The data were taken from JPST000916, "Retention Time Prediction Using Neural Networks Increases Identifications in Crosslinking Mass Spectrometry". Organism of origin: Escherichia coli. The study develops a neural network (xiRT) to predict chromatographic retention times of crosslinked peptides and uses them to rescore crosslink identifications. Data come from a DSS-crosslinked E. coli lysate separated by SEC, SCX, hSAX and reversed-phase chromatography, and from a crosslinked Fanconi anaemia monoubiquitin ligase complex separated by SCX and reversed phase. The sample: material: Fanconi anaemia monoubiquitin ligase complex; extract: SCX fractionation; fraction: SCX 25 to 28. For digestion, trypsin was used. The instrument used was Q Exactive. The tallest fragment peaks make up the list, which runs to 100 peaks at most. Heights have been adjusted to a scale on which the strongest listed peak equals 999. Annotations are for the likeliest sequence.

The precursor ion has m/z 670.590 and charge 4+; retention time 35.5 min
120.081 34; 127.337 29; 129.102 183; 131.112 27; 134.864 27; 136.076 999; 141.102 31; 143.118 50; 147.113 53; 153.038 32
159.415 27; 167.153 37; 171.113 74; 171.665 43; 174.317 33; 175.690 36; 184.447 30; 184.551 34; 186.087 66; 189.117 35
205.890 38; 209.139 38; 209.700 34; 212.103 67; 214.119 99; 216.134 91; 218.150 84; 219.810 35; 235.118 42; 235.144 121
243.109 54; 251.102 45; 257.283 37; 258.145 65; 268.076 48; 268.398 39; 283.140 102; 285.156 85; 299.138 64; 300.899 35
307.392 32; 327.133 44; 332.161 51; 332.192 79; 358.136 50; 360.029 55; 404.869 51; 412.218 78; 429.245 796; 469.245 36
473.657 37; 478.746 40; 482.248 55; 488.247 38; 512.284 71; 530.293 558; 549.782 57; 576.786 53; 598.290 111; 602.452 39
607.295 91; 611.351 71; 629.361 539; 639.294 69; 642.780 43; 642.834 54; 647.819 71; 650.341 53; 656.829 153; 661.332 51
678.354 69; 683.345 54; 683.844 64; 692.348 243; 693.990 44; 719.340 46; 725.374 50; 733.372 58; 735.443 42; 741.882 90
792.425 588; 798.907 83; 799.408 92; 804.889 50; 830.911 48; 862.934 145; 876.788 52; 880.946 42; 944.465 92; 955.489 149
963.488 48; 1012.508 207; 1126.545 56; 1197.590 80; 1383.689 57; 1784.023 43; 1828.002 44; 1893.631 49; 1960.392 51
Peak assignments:
147.11 y1 +K
218.15 y2 +A
332.19 y3 +N
429.25 y4 +P
530.29 y5 +T
629.36 y6 +V
792.43 y7 +Y
955.49 y8 +Y
1012.51 y9 +G
1197.59 y11 +NA
216.13 b2 +SK
963.49 b8
482.25 b8^2+
1126.55 b9 +Y
607.30 b10^2+ +S
656.83 b11^2+ +V
1383.69 b12 +A
692.35 b12^2+
741.88 b13^2+ +V
798.91 b14^2+ +N
862.93 b16^2+ +AG
944.47 b17^2+ +Y
129.10 y1-H2O
412.22 y4-NH3
512.28 y5-H2O
611.35 y6-H2O
469.25 y8-H2O^2+
725.37 y14-NH3^2+
598.29 b10-H2O^2+
647.82 b11-H2O^2+
683.35 b12-H2O^2+
733.37 b13-NH3^2+
143.12 VA-CO internal
171.11 VA internal
186.09 NA internal
212.10 PN internal
214.12 VN internal
243.11 QN internal
251.10 YS internal
258.15 SVA internal
283.14 PNA internal
285.16 AVN internal
299.14 YY-CO internal
327.13 YY internal
358.14 DQN internal
136.08 imm. Y
683.84 b12-H2O^2+ iso1
799.41 b14^2+ iso1
Call: SKVKDQNYYSVAVNAGYYVTPNAK
Assignment confidence: 0.99
PTMs: none | Elemental formula: C121H183N31O38 | Monoisotopic mass: 2678.3340 Da | Share of listed intensity explained: 76% | Backbone bonds with an ion: 17 of 23 | Species: Escherichia coli | Precursor neutral mass: 2678.331 Da | Order taken from the database: S1-K2, V3-Y8